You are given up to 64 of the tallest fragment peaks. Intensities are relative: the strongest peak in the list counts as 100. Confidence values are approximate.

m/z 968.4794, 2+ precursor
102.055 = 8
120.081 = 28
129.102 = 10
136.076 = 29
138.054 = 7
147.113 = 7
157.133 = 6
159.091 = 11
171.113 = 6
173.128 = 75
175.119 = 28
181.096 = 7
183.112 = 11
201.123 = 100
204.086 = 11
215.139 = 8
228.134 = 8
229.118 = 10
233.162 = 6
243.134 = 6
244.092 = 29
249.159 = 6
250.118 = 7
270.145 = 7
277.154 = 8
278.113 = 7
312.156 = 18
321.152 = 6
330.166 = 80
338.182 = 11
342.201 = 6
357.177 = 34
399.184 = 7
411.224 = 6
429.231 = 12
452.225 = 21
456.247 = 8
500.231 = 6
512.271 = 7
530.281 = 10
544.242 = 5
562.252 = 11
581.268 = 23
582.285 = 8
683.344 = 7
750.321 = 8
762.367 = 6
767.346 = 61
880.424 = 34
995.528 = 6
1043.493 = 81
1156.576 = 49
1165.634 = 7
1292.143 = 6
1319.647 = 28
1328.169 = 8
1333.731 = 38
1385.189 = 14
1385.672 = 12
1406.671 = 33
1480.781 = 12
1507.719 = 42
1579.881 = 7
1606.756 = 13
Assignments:
ion	m/z
y1 +R	175.12
y2 +Y	338.18
y3 +N	452.23
y4 +E	581.27
y5 +W	767.35
y6 +I	880.42
y7 +Y	1043.49
y8 +I	1156.58
y9 +Y	1319.65
y10 +S	1406.67
y11 +T	1507.72
b2 +SL	201.12
b3 +E	330.17
b4 +V	429.23
b5 +T	530.28
y2-NH3	321.15
y5-NH3	750.32
b2-H2O	183.11
b3-H2O	312.16
b4-H2O	411.22
b5-H2O	512.27
b7-H2O	762.37
a2	173.13
int LE-CO	215.14
int EV	229.12
int LE	243.13
int EN	244.09
int YI-CO	249.16
int NY-CO	250.12
int YI	277.15
int NY	278.11
int LEV	342.20
Imm-E	102.06
Imm-Y	136.08
Imm-W	159.09
Peptide call: SLEVTSYIYIWENYR 99%
Elemental formula: C91H130N20O27 | Error: +1.5 ppm | Share of listed intensity explained: 74% | Bonds covered: 13 of 14 | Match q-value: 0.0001 | Source protein: Alkylglycerol monooxygenase (Agmo, Q8BS35)

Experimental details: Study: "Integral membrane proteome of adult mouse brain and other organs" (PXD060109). The sample was obtained from Mus musculus. Sample conditions: genotype: wild type; material: intestine; extract: integral membrane fraction (carbonate-extracted); time: adult. The protein sample was treated with trypsin for digestion.